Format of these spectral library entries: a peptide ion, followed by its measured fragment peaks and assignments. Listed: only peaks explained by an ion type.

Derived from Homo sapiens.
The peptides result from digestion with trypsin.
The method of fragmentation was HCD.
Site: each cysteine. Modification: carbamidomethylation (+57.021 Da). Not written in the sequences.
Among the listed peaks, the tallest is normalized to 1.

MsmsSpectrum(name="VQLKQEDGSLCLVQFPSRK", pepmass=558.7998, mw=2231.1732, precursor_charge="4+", mz=[101.071,102.055,120.081,129.102,130.086,133.043,147.112,173.129,183.113,201.123,211.107,228.134,246.127,258.106,274.121,372.707,390.245,470.270,487.299,634.366,744.412,745.393,762.426,861.498,974.571,985.491,1134.608,1391.732], relInt=[0.244,0.102,0.889,0.947,0.156,0.672,0.205,0.159,0.060,0.096,0.203,0.558,0.332,0.054,0.170,0.053,0.050,0.232,0.752,0.558,0.067,0.230,1.000,0.368,0.152,0.085,0.090,0.056], assignment=["Imm-Q","Imm-E","Imm-F","y1-H2O","y1-NH3","Imm-C(cam)","y1","internal SL-CO","internal SL-H2O","internal SL","b2-NH3","b2","internal LC-CO","internal QE","internal LC","y6-H2O++","y3","y4-NH3","y4","y5","y6-H2O","y6-NH3","y6","y7","y8","b9","y9","y12"])
Confidence in the match: very strong, 99%

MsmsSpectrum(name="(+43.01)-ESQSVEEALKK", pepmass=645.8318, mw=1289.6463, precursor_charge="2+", mz=[101.071,102.055,129.102,130.086,145.061,147.113,173.056,242.076,260.086,275.208,285.119,303.129,330.130,388.292,457.164,459.329,507.779,559.807,588.374,699.402,717.414,816.484,903.515,1118.604], relInt=[0.214,0.512,0.900,0.193,0.473,0.356,1.000,0.087,0.101,0.288,0.076,0.084,0.136,0.112,0.090,0.154,0.120,0.073,0.115,0.069,0.392,0.184,0.455,0.134], assignment=["Imm-Q","Imm-E","y1-H2O","y1-NH3","a1","y1","b1","b2-H2O","b2","y2","internal SQS-H2O","internal SQS","internal EEA","y3","b4-H2O","y4","y9-NH3++","y10++","y5","y6-H2O","y6","y7","y8","y10"])
Confidence in the match: very strong, 99%

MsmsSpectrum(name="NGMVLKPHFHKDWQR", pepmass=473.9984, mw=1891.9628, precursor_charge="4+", mz=[104.053,110.072,144.077,161.074,172.072,175.119,189.069,235.119,242.186,285.134,286.085,288.137,303.112,366.692,417.544,435.223,460.242,469.743,469.993,489.257,497.937,498.272,508.756,530.960,574.640,577.288,593.647,593.981,604.283,625.813,647.341,689.860,732.378,746.402,795.936,796.437,869.438,1016.508], relInt=[0.343,0.114,0.126,0.080,0.253,0.091,0.088,0.166,0.138,0.053,0.053,0.069,0.136,0.057,0.129,0.095,0.137,0.108,0.117,0.195,0.136,0.149,0.092,0.502,0.122,0.186,0.219,0.299,0.181,1.000,0.052,0.226,0.116,0.175,0.074,0.085,0.101,0.088], assignment=["Imm-M","Imm-H","a2","internal GM-CO","b2","y1","internal GM","internal PH","internal LK","internal HF","b3-NH3","internal GMV","b3","y5++","y9+++","y6++","y10+++","precursor-NH3++++","precursor-NH3++++ M+1","y3","y11+++","y11+++ M+1","y7++","y12+++","y13+++","y8++","y14+++","y14+++ M+1","y4","y9++","internal PHFHK","y10++","y5","y11++","y12++","y12++ M+1","y6","y7"])
Confidence in the match: very strong, 99%